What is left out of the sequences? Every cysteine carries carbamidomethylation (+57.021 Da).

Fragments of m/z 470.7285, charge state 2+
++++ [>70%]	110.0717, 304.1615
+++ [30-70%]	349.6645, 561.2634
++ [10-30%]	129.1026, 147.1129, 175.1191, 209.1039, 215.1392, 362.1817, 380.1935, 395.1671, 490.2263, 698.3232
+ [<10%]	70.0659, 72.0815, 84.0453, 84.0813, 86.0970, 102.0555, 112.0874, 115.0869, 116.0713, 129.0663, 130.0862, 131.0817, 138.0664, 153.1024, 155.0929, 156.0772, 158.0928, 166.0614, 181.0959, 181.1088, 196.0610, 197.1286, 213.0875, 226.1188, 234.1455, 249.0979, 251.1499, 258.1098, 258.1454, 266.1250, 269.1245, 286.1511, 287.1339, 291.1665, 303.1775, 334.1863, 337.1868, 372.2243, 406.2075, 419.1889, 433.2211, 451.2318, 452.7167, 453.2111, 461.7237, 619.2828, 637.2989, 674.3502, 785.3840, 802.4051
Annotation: y1 (175.1191); y2 (304.1615); y3 (419.1889); y4 (490.2263); y5 (561.2634); y6 (698.3232); y6(2+) (349.6645); y7(2+) (406.2075); b3 (380.1935); b4 (451.2318); b4(2+) (226.1188); b6 (637.2989); y1-17 (158.0928); y2-18 (286.1511); y2-17 (287.1339); b3-18 (362.1817); b4-18 (433.2211); b6-18 (619.2828); a1 (102.0555); a2 (215.1392); precursor-18(2+) (461.7237); int HA-28 (181.1088); int HA (209.1039); int LH (251.1499); int AAD (258.1098); int HAAD (395.1671); imm E-18 (84.0453); imm L/I (86.0970); imm H (110.0717); imm R-17 (112.0874)
Interpretation: ELHAADER (99%)
Chemical formula: C38H61N13O15; Theoretical neutral mass: 939.4410 Da; Precursor error: +1.5 ppm; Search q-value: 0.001; Protein match: Paramyosin (unc-15, P10567); Protein's organism: Caenorhabditis elegans; Neutral mass: 939.442 Da; Order not fixed by the main ion series: none

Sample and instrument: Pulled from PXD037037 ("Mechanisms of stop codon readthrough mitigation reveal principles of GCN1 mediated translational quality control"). Species listed for the study: Caenorhabditis elegans and Homo sapiens. Protease for the digest: trypsin. Which instrument and fragmentation? Q Exactive HF and HCD.